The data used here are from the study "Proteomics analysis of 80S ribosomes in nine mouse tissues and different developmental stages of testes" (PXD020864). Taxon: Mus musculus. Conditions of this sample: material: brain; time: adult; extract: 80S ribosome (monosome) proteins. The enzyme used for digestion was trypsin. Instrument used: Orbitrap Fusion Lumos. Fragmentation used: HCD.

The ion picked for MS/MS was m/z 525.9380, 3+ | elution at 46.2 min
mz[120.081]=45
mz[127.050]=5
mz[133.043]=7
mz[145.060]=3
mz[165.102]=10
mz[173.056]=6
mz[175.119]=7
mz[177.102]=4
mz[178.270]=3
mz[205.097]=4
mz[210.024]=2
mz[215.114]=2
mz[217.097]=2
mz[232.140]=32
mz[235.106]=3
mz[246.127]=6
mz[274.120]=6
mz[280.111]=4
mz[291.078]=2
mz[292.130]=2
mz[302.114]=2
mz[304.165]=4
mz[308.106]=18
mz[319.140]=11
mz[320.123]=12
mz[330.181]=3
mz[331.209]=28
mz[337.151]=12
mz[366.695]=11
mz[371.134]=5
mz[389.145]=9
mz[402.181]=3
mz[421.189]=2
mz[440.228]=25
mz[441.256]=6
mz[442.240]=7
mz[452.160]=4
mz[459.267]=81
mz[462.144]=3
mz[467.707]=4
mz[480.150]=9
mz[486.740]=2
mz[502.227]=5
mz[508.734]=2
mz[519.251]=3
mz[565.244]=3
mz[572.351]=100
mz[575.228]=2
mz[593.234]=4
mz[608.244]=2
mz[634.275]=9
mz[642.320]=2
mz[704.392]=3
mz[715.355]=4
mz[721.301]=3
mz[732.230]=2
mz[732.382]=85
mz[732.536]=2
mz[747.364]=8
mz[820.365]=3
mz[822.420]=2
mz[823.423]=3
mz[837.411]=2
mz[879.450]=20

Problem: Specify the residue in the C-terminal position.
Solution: R, arginine.

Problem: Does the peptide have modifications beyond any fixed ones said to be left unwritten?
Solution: Yes, the peptide carries carbamidomethylation on C9.

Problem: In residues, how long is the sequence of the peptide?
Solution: Its length is 14 residues.

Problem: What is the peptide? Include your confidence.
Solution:
#1 PGTIRGDFC(cam)IQVGR - very high

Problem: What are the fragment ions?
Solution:
y1: 175.12
y2: 232.14
y3: 331.21
y4: 459.27
y5: 572.35
y6: 732.38
y6^2+: 366.70
y7: 879.45
y7^2+: 440.23
y2-NH3: 215.11
y4-H2O: 441.26
y4-NH3: 442.24
y6-NH3: 715.36
internal GD-CO: 145.06
internal GD: 173.06
internal C(cam)I-CO: 246.13
internal C(cam)I: 274.12
internal FC(cam)-CO: 280.11
internal FC(cam): 308.11
internal GDF: 320.12
internal C(cam)IQ: 402.18
internal FC(cam)I: 421.19
Imm-F: 120.08
Imm-C(cam): 133.04

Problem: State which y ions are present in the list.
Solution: y1, y2, y3, y4, y5, y6 and y7.

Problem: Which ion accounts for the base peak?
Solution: The peak at m/z 572.351 is y5: the last 5 residues (IQVGR), charge 1+.

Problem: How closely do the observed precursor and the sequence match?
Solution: The error is -4.2 ppm relative to the theoretical m/z of 525.9402.